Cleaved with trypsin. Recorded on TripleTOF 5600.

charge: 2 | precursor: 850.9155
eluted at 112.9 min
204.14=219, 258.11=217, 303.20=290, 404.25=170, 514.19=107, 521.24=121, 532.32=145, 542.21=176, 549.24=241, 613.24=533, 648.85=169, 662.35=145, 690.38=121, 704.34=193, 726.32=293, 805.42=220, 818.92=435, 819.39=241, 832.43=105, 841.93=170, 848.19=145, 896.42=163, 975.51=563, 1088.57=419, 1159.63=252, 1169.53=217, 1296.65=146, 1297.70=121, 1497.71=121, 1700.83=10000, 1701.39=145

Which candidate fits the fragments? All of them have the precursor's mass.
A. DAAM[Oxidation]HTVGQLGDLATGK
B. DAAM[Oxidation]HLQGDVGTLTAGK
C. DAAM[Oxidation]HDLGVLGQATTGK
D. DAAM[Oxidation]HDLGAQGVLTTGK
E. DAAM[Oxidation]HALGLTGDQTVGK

Answer: E
How many b and y ions match? 6 for A, 6 for B, 7 for C, 6 for D and 16 for E.

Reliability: 0.99
Peak identities:
204.14: y2
258.11: b3
303.20: y3
404.25: y4
532.32: y5
542.21: b5
549.24: b6-CH4SO
613.24: b6
648.85: y13++
726.32: b7
805.42: y8
818.92: precursor-CH4SO++
832.43: b9-CH4SO
896.42: b9
975.51: y10
1088.57: y11
1159.63: y12
1169.53: b12
1497.71: b15